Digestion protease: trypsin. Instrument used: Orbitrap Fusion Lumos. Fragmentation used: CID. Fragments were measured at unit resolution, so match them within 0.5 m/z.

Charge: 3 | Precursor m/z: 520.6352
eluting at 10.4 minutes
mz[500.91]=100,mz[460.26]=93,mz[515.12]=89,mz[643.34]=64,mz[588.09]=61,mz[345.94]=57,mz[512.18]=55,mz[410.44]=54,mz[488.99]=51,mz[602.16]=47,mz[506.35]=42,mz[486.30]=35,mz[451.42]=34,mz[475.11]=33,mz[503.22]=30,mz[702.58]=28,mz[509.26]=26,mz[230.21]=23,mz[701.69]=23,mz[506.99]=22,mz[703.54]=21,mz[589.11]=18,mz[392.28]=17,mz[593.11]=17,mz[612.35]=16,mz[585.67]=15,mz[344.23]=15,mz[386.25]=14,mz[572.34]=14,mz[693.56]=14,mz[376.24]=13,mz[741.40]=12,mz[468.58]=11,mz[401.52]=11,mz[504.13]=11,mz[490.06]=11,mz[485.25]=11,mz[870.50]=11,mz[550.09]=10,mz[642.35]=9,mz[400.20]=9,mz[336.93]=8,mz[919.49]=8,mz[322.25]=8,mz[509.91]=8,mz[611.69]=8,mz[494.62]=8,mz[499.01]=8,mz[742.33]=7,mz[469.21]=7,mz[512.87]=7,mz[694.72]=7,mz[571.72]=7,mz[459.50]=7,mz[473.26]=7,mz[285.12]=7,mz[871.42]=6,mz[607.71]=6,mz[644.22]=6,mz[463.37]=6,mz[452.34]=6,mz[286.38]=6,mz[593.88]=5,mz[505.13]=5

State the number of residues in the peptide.
It has 9 residues.

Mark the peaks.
[(376.24, "y1"), (345.94, "y4 2+"), (410.44, "y5 2+"), (475.11, "y6 2+"), (588.09, "y8 2+"), (386.25, "b1"), (612.35, "b3"), (741.40, "b4"), (870.50, "b5"), (486.30, "b6 2+"), (593.11, "b8 2+"), (572.34, "y3-NH3"), (336.93, "y4-H2O 2+"), (742.33, "b4 iso1"), (871.42, "b5 iso1")]

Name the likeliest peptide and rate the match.
(tmt)-RPEEETGRK(tmt) - 98%

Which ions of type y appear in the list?
y1, y4, y5, y6 and y8.